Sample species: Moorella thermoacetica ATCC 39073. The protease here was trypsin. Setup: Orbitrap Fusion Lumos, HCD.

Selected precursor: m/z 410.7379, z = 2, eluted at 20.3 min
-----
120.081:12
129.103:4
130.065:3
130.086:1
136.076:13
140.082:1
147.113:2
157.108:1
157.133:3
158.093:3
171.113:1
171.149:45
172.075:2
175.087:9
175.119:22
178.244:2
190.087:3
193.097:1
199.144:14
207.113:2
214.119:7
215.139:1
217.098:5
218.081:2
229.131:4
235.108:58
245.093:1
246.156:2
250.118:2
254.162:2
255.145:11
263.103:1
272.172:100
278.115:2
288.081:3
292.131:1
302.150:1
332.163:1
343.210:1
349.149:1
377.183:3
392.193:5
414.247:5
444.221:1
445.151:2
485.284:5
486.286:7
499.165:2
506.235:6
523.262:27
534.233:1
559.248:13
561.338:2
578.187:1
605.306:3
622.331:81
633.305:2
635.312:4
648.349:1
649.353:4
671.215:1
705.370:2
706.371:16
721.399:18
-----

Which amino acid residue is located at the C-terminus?
Arginine (R).

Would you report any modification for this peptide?
No modification to report.

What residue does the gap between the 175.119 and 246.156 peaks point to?
The gap equals 71.037 and corresponds to alanine (A), which has a residue mass of 71.037.

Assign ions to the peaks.
y1 +R = 175.119 | y2 +A = 246.156 | y4 +NY = 523.262 | y5 +V = 622.331 | y6 +V = 721.399 | b2 +VV = 199.144 | y1-H2O = 157.108 | y1-NH3 = 158.093 | y2-NH3 = 229.131 | y3-NH3 = 392.193 | y4-NH3 = 506.235 | y5-NH3 = 605.306 | a2 = 171.149 | int YA-CO = 207.113 | int VN = 214.119 | int YA = 235.108 | int NY-CO = 250.118 | int NY = 278.115 | int NYA = 349.149 | int VNY = 377.183 | imm Y = 136.076

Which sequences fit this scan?
VVVNYAR (95%)

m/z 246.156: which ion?
m/z 246.156 is y2: the last 2 residues (AR), charge 1+.

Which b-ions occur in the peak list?
b2.